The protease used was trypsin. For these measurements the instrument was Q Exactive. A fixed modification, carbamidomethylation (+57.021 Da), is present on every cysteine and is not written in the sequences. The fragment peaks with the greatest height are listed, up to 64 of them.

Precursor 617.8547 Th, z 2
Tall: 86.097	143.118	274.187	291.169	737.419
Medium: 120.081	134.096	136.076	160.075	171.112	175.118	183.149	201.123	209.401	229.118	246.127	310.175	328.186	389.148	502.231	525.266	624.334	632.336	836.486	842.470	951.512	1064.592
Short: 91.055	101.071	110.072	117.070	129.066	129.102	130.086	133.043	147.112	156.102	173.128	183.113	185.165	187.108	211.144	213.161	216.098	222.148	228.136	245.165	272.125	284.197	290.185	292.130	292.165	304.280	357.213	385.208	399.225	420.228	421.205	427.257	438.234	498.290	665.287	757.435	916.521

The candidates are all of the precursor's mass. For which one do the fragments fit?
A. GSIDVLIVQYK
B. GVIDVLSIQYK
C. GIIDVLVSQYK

Option C. The matched b and y ions number 3 for A, 4 for B and 13 for C.

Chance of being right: 99%
Labelled peaks: y(1)+ (147.112) | y(2)+ (310.175) | y(3)+ (438.234) | y(4)+ (525.266) | y(5)+ (624.334) | y(6)+ (737.419) | y(7)+ (836.486) | y(8)+ (951.512) | y(9)+ (1064.592) | b(2)+ (171.112) | b(3)+ (284.197) | b(4)+ (399.225) | b(5)+ (498.290) | y(1)-H2O+ (129.102) | y(1)-NH3+ (130.086) | y(2)-H2O+ (292.165) | y(3)-NH3+ (421.205) | a(2)+ (143.118) | int VL-CO (185.165) | int VS (187.108) | int ID-CO (201.123) | int VL (213.161) | int SQ (216.098) | int ID (229.118) | int QY (292.130) | int IDV (328.186) | int DVLV (427.257) | L/I immonium (86.097) | Q immonium (101.071) | Y immonium (136.076)
Probably mixed in: CLDLYQLTPISGVDVR/3 at m/z 616.99, with y(1)+ (175.118) | y(2)+ (274.187) | b(3)+ (389.148) | b(4)+ (502.231) | y(6)+ (632.336) | y(8)+ (842.470)